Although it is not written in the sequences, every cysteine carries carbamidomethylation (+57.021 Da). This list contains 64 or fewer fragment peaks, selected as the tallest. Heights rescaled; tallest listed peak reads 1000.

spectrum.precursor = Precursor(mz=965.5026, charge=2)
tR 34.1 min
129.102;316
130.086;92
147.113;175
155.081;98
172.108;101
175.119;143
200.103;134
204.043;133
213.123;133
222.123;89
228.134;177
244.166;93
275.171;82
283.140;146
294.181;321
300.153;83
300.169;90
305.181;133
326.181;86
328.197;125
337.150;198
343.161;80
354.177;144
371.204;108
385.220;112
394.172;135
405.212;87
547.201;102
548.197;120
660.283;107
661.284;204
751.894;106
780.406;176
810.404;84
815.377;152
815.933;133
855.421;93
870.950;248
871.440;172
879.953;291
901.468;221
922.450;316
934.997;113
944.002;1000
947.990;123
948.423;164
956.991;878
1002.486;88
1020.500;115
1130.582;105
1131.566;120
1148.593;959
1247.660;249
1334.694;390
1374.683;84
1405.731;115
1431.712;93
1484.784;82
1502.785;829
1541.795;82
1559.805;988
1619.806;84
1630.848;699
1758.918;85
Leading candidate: (carb)-KQAGPASVPLRTEEEFK
Estimated confidence: 0.99
Modified residues: carbamylation on the N-terminus; Share of listed intensity explained: 63%; Cleavages seen: 10 of 16; Protein: Protein disulfide-isomerase A3 (PDIA3, P30101); Location: 130-146; Measured neutral mass: 1928.991 Da; Order not shown by the fragments: P9-E15
Ion assignments: 147.113 -> y1, 294.181 -> y2, 1148.593 -> y9, 1247.660 -> y10, 1334.694 -> y11, 1405.731 -> y12, 1502.785 -> y13, 751.894 -> y13++, 1559.805 -> y14, 780.406 -> y14++, 1630.848 -> y15, 815.933 -> y15++, 879.953 -> y16++, 172.108 -> b1, 300.169 -> b2, 371.204 -> b3, 129.102 -> y1-H2O, 130.086 -> y1-NH3, 405.212 -> y3-H2O, 1130.582 -> y9-H2O, 1131.566 -> y9-NH3, 1484.784 -> y13-H2O, 1541.795 -> y14-H2O, 870.950 -> y16-H2O++, 871.440 -> y16-NH3++, 283.140 -> b2-NH3, 354.177 -> b3-NH3, 1619.806 -> b15-NH3, 810.404 -> b15-NH3++, 956.991 -> precursor-NH3++, 155.081 -> int(GP), 200.103 -> int(QA)

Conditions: Taxonomy: Homo sapiens. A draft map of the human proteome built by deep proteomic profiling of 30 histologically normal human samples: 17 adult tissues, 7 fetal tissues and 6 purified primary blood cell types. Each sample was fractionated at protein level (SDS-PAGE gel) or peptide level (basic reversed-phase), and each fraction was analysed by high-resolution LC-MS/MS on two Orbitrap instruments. Sample conditions: clinical group: histologically normal; time: adult; material: natural killer cells; extract: basic reversed-phase peptide fractionation; method: basic reversed-phase fractionation, LTQ Orbitrap Elite; fraction: 21. The protease used was trypsin. Spectra were acquired by HCD fragmentation.